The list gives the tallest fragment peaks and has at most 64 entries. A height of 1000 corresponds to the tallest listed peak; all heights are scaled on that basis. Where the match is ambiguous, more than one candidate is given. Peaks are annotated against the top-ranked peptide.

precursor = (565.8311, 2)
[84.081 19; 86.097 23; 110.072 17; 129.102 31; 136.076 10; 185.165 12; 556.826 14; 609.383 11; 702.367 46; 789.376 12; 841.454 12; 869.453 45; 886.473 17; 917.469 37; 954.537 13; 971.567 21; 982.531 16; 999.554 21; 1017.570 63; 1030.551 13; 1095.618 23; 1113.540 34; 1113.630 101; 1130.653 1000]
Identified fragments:
609.38	y5
886.47	b7
999.55	b8 +I
869.45	b7-NH3
982.53	b8-NH3
971.57	a8
556.83	precursor-H2O++
1130.65	precursor
86.10	imm L/I
110.07	imm H
Candidates, best first: {"HIRDRAHIL": "fairly confident"}
Chemical formula: C49H83N19O12 | Error: +0.7 ppm | Share of listed intensity explained: 74% | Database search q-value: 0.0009 | Protein: Myeloid leukemia factor 2 (MLF2, Q15773) | Organism: Homo sapiens | Observed mass: 1129.648 Da | Order not shown by the fragments: H1-D4, R5-H7

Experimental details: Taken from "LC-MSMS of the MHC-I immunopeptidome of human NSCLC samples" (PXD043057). The sample was sourced from Homo sapiens. Sample conditions: material: lung tumor tissue; clinical group: non-small cell lung carcinoma; extract: MHC class I immunoprecipitation (W6/32), eluted peptides. Note that the peptides were measured with no protease digestion. Run on orbitrap.